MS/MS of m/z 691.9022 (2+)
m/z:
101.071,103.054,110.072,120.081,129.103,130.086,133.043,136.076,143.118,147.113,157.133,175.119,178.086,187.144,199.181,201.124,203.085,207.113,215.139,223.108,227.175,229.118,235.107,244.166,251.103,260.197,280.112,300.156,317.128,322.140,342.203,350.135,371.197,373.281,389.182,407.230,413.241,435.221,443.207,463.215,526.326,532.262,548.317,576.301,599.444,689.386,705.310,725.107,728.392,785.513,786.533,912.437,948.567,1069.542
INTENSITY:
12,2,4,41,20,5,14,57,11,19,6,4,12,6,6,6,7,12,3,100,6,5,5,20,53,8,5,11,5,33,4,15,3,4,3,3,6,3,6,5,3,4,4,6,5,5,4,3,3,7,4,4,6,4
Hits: {"SYALYADLLLLK": "99%"}
PTMs: none
Formula: C67H107N13O18
Calculated monoisotopic mass: 1381.7857 Da
Error: +3.0 ppm
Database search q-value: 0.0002
Neutral mass: 1381.790 Da
Peak identities:
- 129.103: y1-H2O
- 130.086: y1-NH3
- 136.076: immonium Y
- 147.113: y1
- 199.181: int(LL-CO)
- 201.124: int(DL-CO)
- 207.113: int(YA-CO)
- 223.108: a2
- 227.175: int(LL)
- 229.118: int(DL)
- 235.107: int(YA)
- 251.103: b2
- 260.197: y2
- 300.156: int(ADL)
- 322.140: b3
- 342.203: int(DLL)
- 350.135: int(YAD)
- 373.281: y3
- 407.230: a4
- 413.241: int(ADLL)
- 435.221: b4
- 599.444: y5
- 785.513: y7

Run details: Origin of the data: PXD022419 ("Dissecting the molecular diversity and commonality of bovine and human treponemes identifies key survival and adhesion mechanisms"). Sample conditions: material: cell pellet. Digested with trypsin. The experiment used Q Exactive as its mass spectrometer.